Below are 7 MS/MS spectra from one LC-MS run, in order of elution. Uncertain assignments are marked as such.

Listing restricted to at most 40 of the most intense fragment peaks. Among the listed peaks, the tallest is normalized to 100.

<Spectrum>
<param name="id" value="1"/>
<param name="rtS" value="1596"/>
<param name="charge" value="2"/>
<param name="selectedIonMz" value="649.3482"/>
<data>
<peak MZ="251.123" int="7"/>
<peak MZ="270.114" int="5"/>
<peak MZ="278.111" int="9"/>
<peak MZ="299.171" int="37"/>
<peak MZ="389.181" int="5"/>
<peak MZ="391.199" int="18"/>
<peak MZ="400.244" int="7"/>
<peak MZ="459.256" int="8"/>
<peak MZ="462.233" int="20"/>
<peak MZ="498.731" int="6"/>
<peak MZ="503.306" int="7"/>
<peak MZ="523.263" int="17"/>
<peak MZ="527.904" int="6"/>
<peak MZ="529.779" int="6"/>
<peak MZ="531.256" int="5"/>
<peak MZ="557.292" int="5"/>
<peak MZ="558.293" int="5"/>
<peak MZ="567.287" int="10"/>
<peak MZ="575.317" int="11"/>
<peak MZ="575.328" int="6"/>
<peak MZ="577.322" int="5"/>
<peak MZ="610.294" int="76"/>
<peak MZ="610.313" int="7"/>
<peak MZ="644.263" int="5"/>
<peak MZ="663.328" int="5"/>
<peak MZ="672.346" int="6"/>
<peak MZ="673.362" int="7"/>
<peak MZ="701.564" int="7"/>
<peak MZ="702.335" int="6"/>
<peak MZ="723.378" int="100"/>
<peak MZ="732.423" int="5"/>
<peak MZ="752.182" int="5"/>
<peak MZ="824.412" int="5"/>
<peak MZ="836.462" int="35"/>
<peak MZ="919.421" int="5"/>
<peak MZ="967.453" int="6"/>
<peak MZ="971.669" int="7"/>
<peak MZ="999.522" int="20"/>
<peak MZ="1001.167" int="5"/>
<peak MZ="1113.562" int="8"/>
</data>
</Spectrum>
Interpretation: AINYLISGYQR (confident, 98%)
Intensity explained: 69%
Assigned peaks: 278.111 -> NY internal | 299.171 -> b3 | 391.199 -> INY internal | 462.233 -> b4 | 523.263 -> y4 | 557.292 -> y9++ | 558.293 -> b5-NH3 | 575.317 -> b5 | 610.294 -> y5 | 723.378 -> y6 | 836.462 -> y7 | 999.522 -> y8 | 1113.562 -> y9

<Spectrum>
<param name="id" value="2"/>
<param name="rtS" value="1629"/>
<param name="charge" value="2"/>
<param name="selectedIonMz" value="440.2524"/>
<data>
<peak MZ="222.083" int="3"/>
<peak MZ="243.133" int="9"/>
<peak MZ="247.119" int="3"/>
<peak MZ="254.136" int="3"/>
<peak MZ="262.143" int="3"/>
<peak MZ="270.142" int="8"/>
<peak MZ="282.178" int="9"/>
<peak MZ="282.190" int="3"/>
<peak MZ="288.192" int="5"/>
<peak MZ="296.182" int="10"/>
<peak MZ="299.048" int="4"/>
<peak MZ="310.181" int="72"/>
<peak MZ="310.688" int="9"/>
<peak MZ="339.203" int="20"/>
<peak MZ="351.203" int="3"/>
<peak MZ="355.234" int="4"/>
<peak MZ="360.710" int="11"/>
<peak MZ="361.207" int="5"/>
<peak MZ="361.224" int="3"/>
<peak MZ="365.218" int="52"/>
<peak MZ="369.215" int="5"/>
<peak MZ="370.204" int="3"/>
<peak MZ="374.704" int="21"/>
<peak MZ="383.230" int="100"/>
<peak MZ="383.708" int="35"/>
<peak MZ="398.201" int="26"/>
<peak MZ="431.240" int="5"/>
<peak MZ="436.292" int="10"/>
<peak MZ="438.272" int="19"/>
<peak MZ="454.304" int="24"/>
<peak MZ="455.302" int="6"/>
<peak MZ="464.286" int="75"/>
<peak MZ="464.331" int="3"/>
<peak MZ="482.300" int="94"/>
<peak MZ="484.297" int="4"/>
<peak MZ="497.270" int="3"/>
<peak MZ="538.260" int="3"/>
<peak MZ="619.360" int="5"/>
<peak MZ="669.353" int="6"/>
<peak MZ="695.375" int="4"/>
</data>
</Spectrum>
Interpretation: LPATNGPIP (likely, 65%) or PLASQPPAV (unlikely, 5%)
The evidence is split between these peptides.
Assigned peaks (first sequence): 282.178 -> b3 | 355.234 -> a4 | 365.218 -> b4-H2O | 383.230 -> b4 | 431.240 -> p-H2O++ | 497.270 -> b5 | 538.260 -> PATNGP internal | 669.353 -> y7

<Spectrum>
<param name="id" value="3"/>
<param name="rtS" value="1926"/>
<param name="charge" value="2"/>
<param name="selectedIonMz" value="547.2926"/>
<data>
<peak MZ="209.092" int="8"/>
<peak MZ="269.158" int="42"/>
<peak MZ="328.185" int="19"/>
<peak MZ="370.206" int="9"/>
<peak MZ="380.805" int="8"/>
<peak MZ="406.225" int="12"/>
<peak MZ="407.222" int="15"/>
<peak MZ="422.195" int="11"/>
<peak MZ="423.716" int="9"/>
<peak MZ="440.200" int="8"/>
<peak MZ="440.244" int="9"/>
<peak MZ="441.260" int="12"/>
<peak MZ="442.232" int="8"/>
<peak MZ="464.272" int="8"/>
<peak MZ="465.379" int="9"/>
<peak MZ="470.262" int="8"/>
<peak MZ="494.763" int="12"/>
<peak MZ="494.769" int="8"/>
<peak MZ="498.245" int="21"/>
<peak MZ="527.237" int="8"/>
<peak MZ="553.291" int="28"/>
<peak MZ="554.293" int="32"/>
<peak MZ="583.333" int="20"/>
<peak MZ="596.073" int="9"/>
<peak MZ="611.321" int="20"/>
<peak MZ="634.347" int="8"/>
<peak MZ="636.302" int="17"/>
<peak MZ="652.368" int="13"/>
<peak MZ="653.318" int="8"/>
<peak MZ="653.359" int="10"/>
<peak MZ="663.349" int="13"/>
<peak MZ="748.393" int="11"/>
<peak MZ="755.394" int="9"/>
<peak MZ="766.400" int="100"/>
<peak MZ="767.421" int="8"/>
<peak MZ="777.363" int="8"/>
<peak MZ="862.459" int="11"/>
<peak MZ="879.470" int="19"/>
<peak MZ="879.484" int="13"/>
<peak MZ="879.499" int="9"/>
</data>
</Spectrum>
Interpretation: DVINVFHHL (confident, 98%)
Intensity explained: 47%
Assigned peaks: 269.158 -> y2 | 328.185 -> b3 | 406.225 -> y3 | 422.195 -> FHH internal | 440.244 -> y7++ | 442.232 -> b4 | 498.245 -> NVFH internal | 553.291 -> y4 | 652.368 -> y5 | 766.400 -> y6 | 862.459 -> y7-NH3 | 879.484 -> y7

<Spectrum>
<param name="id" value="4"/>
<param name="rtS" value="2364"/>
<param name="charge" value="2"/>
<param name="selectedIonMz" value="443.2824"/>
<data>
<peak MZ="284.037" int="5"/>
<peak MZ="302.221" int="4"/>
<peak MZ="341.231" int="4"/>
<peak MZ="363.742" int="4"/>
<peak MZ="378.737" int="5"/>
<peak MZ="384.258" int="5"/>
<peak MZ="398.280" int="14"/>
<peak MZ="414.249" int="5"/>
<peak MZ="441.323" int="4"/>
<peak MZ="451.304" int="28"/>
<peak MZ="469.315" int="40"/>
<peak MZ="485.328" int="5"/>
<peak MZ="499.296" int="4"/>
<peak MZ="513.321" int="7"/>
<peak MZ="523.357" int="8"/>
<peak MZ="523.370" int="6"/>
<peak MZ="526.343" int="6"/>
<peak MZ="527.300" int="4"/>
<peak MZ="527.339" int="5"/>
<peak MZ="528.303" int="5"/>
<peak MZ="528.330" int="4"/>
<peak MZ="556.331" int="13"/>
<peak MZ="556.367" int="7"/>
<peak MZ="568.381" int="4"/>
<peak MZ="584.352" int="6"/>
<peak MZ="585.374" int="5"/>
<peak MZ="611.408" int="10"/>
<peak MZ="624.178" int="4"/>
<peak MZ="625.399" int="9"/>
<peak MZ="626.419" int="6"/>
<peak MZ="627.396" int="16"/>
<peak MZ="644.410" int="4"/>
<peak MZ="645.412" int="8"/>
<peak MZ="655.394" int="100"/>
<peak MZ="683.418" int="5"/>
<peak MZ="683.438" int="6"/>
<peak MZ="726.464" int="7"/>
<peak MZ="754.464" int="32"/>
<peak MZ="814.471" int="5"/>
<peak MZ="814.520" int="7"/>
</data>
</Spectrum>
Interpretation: AGIKVWVL (possible, 45%) or AGLKVWVL (possible, 45%)
Mass alone cannot separate the I and L versions.
Assigned peaks (first sequence): 398.280 -> GIKV internal | 414.249 -> KVW internal | 441.323 -> a5 | 451.304 -> b5-H2O | 469.315 -> b5 | 513.321 -> KVWV internal | 527.339 -> IKVW internal | 627.396 -> a6 | 644.410 -> y5 | 655.394 -> b6 | 726.464 -> a7 | 754.464 -> b7 | 814.520 -> y7

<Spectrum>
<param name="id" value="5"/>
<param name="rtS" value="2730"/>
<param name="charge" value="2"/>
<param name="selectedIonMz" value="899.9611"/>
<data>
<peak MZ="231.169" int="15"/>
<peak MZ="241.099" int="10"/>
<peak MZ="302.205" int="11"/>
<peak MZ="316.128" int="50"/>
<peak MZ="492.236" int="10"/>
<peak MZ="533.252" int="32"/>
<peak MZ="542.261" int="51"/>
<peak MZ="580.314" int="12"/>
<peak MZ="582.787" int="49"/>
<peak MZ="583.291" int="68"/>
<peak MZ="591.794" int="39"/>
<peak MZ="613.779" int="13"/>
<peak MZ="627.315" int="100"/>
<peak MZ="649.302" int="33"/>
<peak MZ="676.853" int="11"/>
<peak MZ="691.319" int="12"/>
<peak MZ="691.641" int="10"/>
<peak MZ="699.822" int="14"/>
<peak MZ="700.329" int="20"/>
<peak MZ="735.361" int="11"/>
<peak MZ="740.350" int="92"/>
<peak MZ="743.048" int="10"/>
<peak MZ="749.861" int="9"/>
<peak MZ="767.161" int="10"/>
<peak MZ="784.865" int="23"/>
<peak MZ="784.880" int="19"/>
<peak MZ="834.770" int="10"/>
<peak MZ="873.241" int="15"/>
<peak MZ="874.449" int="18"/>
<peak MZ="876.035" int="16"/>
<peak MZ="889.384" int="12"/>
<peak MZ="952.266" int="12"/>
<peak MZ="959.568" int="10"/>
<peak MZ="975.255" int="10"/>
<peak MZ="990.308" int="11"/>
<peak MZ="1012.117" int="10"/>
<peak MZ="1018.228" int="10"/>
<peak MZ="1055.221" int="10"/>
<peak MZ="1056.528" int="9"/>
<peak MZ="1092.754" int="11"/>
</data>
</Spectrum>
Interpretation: WEPPPSTVSNMATVAVL (possible, 60%)
Assigned peaks: 231.169 -> y2 | 302.205 -> y3 | 316.128 -> b2

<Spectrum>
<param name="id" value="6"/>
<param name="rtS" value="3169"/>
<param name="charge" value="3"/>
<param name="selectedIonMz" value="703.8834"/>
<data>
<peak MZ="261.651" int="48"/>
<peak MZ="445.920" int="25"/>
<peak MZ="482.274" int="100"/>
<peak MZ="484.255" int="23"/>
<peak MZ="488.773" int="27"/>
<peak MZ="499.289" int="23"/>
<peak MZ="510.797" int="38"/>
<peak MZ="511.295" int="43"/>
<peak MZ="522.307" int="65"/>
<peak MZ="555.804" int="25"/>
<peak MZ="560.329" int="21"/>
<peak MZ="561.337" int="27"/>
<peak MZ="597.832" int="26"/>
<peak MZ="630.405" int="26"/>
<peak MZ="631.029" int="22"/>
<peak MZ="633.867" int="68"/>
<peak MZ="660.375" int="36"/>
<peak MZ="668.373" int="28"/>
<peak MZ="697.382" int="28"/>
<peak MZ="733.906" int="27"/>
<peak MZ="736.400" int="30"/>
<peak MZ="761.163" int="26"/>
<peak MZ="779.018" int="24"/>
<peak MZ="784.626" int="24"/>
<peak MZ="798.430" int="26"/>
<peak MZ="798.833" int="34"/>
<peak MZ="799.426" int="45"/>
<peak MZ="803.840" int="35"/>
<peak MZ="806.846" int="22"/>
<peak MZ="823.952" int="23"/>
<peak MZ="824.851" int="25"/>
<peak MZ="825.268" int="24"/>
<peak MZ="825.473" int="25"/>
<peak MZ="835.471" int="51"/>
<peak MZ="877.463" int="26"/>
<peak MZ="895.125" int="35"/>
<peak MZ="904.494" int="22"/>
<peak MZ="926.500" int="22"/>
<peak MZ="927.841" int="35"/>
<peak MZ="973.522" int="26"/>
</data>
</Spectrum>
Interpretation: no reliable match

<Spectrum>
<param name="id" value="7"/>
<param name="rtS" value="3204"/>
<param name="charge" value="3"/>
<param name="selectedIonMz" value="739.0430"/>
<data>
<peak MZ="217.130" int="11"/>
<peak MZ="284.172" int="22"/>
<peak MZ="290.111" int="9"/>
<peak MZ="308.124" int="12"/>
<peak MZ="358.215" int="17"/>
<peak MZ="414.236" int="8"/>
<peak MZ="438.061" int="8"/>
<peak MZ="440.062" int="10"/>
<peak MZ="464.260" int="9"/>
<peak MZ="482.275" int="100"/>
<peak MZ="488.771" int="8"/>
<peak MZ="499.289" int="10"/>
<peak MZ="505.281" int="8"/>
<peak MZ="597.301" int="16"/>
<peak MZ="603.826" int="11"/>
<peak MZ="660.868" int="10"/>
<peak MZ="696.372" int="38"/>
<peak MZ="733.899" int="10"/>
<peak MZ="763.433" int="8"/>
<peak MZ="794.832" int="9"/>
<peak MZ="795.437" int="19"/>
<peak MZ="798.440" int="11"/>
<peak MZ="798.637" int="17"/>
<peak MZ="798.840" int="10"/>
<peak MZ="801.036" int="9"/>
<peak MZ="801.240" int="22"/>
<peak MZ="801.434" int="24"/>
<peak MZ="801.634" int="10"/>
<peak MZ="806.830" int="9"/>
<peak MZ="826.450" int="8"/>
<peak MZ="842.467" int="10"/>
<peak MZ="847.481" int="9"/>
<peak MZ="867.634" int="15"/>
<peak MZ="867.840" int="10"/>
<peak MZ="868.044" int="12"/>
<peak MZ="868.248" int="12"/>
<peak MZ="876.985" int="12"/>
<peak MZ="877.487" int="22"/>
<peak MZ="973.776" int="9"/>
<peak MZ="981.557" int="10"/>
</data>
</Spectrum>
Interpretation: SIDPPKSVRSTRAAEDRGATT (possible, 55%) or VLSLYASGRTTGIVM[Oxidation]DSGDGVT (unlikely, 10%)
The evidence is split between these peptides.
Assigned peaks (first sequence): 482.275 -> b9-NH3++ | 505.281 -> y5 | 733.899 -> b14++ | 798.440 -> b15++

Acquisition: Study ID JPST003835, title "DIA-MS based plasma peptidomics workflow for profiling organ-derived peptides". Sample source (organism): Mus musculus. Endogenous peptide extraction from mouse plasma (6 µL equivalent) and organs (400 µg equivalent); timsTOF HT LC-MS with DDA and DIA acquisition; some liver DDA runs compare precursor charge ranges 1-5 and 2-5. The sample: material: plasma; extract: endogenous peptide extract. A protease was not used on the sample before the peptides were measured. Spectra from timsTOF HT.